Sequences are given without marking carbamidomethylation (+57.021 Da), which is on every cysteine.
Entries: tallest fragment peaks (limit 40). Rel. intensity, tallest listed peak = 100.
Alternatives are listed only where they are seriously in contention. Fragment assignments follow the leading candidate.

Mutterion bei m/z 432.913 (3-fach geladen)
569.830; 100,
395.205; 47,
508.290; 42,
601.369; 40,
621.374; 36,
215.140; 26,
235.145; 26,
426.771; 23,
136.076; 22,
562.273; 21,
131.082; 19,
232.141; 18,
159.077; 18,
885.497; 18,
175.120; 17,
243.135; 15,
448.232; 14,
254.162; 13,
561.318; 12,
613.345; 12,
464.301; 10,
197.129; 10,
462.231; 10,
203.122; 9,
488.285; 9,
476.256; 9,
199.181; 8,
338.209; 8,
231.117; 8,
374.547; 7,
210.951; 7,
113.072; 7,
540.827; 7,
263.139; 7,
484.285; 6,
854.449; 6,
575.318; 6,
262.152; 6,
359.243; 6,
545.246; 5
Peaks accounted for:
y1 +R 175.120
y2 +S 262.152
y3 +W 448.232
y4 +N 562.273
y7 +PLL 885.497
y9^2 +PR 569.830
y10^2 +S 613.345
b2 +AS 159.077
y4-17 545.246
y9-17^2 561.318
b4-17 395.205
a2 131.082
int(PR) 254.162
int(PRPL) 464.301
Sequences that fit: {"ASPRPLLNWSR": "almost certain, 99%"}
Mods: none; Formula: C58H93N19O15; Theoretical neutral mass: 1295.7099 Da; Cleavages seen: 7 of 10; Protein match: Rhophilin-1 (RHPN1, Q8TCX5); Position in protein: 629-639

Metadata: The sample was sourced from Homo sapiens. The experiment used HCD for fragmentation.